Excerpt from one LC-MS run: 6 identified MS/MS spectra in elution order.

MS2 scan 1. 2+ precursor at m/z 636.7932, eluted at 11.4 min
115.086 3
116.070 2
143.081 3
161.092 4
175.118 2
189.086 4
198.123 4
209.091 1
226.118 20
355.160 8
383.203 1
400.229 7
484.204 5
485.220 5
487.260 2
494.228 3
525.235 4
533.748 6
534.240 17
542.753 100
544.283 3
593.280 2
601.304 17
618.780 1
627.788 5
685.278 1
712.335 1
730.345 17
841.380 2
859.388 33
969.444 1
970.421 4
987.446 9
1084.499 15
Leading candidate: STPQEEGGSPQR - confident, 99%
Error: -1.9 ppm
Residues the ladder does not order: P10-Q11
Ions assigned: {"a2+": 161.092, "y1+": 175.118, "b2+": 189.086, "int PQ-CO": 198.123, "int PQ": 226.118, "int PQE": 355.160, "y3-NH3+": 383.203, "y3+": 400.229, "int PQEE": 484.204, "y9-H2O++": 485.220, "y4+": 487.260, "y9++": 494.228, "y10-H2O++": 533.748, "y10-NH3++": 534.240, "y10++": 542.753, "y5+": 544.283, "y11++": 593.280, "y6+": 601.304, "prec-H2O++": 627.788, "y7-H2O+": 712.335, "y7+": 730.345, "y8-H2O+": 841.380, "y8+": 859.388, "y9-H2O+": 969.444, "y9+": 987.446, "y10+": 1084.499}

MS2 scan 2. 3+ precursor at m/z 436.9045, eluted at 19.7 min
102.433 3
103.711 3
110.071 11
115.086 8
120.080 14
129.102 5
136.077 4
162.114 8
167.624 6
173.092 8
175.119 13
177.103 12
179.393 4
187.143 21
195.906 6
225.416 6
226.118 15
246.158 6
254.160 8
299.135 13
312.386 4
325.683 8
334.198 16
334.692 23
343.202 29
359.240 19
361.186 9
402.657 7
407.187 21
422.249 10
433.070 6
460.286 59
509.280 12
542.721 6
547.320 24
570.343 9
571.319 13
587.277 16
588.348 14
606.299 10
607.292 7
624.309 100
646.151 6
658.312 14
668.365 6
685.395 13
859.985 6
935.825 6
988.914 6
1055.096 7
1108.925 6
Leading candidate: RPPASDPQTLAR - confident, 99%
Error: -2.2 ppm
Residues the ladder does not order: R1-P2, P3-A4
Ions assigned: {"y1+": 175.119, "int PQ": 226.118, "y2+": 246.158, "b2+": 254.160, "y6-H2O++": 334.198, "y6-NH3++": 334.692, "y6++": 343.202, "y3+": 359.240, "b7++": 361.186, "b4+": 422.249, "y4+": 460.286, "b5+": 509.280, "y5-H2O+": 570.343, "y5-NH3+": 571.319, "y5+": 588.348, "b6-H2O+": 606.299, "b6-NH3+": 607.292, "b6+": 624.309, "y6-NH3+": 668.365, "y6+": 685.395}

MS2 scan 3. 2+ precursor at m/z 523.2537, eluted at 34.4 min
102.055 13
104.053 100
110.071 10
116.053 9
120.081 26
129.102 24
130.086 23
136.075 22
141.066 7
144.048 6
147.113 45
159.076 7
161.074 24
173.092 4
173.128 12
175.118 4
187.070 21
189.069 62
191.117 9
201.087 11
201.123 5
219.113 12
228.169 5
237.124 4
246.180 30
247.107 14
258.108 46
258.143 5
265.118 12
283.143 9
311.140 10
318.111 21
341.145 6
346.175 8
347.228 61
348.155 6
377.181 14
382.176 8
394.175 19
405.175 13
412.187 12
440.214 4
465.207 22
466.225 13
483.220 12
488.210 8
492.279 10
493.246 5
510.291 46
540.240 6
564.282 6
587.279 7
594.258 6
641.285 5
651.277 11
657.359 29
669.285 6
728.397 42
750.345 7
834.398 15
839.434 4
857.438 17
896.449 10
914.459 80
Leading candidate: MGEAFYTVK - confident, 99%
Error: -2.1 ppm
Residues the ladder does not order: none
Ions assigned: {"imm E": 102.055, "imm M": 104.053, "imm F": 120.081, "y1-H2O+": 129.102, "y1-NH3+": 130.086, "imm Y": 136.075, "y1+": 147.113, "int GE-CO": 159.076, "a2+": 161.074, "int EA-CO": 173.092, "int TV-CO": 173.128, "int GE": 187.070, "b2+": 189.069, "int AF-CO": 191.117, "int EA": 201.087, "int TV": 201.123, "int AF": 219.113, "y2-H2O+": 228.169, "int YT-CO": 237.124, "y2+": 246.180, "int YT-H2O": 247.107, "int GEA": 258.108, "int YT": 265.118, "int FY-CO": 283.143, "int FY": 311.140, "b3+": 318.111, "y3+": 347.228, "int EAF": 348.155, "int AFY": 382.176, "int FYT-H2O": 394.175, "int GEAF": 405.175, "int FYT": 412.187, "int AFYT": 483.220, "y4-H2O+": 492.279, "y4+": 510.291, "y5+": 657.359, "y6+": 728.397, "y7-H2O+": 839.434, "y7+": 857.438, "y8-H2O+": 896.449, "y8+": 914.459}

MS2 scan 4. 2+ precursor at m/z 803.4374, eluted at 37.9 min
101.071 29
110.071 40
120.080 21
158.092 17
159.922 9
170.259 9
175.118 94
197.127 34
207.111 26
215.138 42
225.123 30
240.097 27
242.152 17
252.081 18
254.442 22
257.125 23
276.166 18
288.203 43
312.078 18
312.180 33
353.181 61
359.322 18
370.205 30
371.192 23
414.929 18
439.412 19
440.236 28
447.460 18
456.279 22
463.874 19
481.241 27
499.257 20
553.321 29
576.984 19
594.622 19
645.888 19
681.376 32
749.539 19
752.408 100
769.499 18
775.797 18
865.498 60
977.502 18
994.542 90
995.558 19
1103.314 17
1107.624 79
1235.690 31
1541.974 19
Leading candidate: ELQQLELAQIQHR - confident, 99%
Error: -2.0 ppm
Residues the ladder does not order: E1-Q3
Ions assigned: {"imm Q": 101.071, "imm H": 110.071, "y1-NH3+": 158.092, "y1+": 175.118, "a2+": 215.138, "b2-H2O+": 225.123, "int QQ": 257.125, "y2+": 312.180, "b3-H2O+": 353.181, "int LQQ": 370.205, "b3+": 371.192, "y3+": 440.236, "b4-H2O+": 481.241, "b4+": 499.257, "y4+": 553.321, "y5+": 681.376, "y6+": 752.408, "y7+": 865.498, "y8-NH3+": 977.502, "y8+": 994.542, "y9+": 1107.624, "y10+": 1235.690}

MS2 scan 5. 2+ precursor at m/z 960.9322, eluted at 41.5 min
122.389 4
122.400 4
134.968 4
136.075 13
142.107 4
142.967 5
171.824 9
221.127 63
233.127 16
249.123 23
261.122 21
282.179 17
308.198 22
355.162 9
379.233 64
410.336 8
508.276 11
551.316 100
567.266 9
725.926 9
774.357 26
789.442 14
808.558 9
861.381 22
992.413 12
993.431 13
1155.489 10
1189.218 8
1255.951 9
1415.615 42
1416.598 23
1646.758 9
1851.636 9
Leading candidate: TFVGTPYYMSPEQMNR - probable, 90%
Error: -2.5 ppm
Residues the ladder does not order: T1-F2, V3-T5, P6-Y7, P11-R16
Ions assigned: {"imm Y": 136.075, "a2+": 221.127, "b2+": 249.123, "int PEQ": 355.162, "y6+": 774.357, "y7+": 861.381, "y8+": 992.413, "y9+": 1155.489, "y11+": 1415.615}

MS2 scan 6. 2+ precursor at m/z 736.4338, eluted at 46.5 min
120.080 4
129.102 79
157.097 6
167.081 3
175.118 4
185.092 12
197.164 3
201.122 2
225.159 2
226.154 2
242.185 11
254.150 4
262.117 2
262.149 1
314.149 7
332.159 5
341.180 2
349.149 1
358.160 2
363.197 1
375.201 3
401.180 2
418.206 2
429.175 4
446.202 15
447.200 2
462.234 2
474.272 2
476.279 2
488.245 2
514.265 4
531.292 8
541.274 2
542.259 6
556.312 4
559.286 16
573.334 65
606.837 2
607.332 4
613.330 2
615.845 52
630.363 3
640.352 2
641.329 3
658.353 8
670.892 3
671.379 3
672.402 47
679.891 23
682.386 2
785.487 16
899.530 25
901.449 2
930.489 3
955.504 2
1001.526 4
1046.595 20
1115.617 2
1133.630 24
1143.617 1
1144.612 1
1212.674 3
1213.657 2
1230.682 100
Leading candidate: IKPSFNIVPLTSR - confident, 99%
Error: -1.9 ppm
Residues the ladder does not order: none
Ions assigned: {"imm F": 120.080, "int PS-CO": 157.097, "int PS-H2O": 167.081, "y1+": 175.118, "int PS": 185.092, "b2-NH3+": 225.159, "int KP": 226.154, "b2+": 242.185, "int FN": 262.117, "y2+": 262.149, "int PSF-H2O": 314.149, "int PSF": 332.159, "int SFN": 349.149, "y3+": 363.197, "int FNI": 375.201, "int PSFN": 446.202, "int SFNI": 462.234, "int FNIV": 474.272, "y4+": 476.279, "b5-NH3+": 556.312, "int PSFNI": 559.286, "b5+": 573.334, "y11-H2O++": 606.837, "y11-NH3++": 607.332, "y11++": 615.845, "int PSFNIV": 658.353, "y12-H2O++": 670.892, "y12-NH3++": 671.379, "y6+": 672.402, "y12++": 679.891, "y7+": 785.487, "b8+": 899.530, "y9+": 1046.595, "y10-H2O+": 1115.617, "y10+": 1133.630, "y11-H2O+": 1212.674, "y11-NH3+": 1213.657, "y11+": 1230.682}

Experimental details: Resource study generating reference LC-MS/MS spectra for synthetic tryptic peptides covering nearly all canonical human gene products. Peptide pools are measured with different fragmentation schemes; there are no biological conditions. The spectra were recorded with HCD fragmentation. The peptides are synthetic standards.